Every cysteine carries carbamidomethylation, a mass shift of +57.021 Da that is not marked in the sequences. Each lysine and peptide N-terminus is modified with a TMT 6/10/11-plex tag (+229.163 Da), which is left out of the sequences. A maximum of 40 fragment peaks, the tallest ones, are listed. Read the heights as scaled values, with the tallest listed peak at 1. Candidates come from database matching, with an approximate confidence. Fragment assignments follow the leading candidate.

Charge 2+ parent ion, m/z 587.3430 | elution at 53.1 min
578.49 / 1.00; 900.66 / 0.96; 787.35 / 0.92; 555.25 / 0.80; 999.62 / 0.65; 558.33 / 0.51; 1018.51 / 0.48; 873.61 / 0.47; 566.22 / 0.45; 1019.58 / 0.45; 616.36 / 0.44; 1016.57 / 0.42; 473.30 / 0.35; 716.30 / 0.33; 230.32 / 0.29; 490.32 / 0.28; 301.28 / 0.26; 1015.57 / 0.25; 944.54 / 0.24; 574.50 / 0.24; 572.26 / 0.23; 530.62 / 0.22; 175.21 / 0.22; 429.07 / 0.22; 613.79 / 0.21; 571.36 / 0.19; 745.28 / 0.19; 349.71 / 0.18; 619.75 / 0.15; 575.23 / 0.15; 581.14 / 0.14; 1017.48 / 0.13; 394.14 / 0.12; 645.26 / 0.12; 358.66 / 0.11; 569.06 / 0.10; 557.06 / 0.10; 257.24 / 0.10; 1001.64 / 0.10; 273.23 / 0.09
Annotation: 175.21 = y(1), 257.24 = y(2)-NH3, 273.23 = a(1), 301.28 = b(1), 558.33 = b(3), 578.49 = prec-H2O++, 616.36 = y(6), 645.26 = b(4), 716.30 = b(5), 745.28 = y(7), 787.35 = b(6), 873.61 = y(8), 900.66 = b(7), 999.62 = b(8)
Rank 1: AQESAALVR
P(correct): 0.99
Close rivals: none in contention
PTMs: only the fixed ones
Molecular formula: C47[13C]4H89N14[15N]O16
Precursor mass error: -0.2 ppm
Bonds covered: 8 of 8
Neutral mass: 1172.671 Da
Order not shown by the fragments: none

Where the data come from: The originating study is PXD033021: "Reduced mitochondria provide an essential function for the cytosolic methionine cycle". Sample from Paratrimastix pyriformis. Sample conditions: material: cells; tmt channels: differential centrifugation subcellular fractions (LOPIT). The protein sample was treated with trypsin for digestion. Which instrument and fragmentation? Orbitrap Fusion and CID. Expect fragment mass errors of up to 0.5 m/z.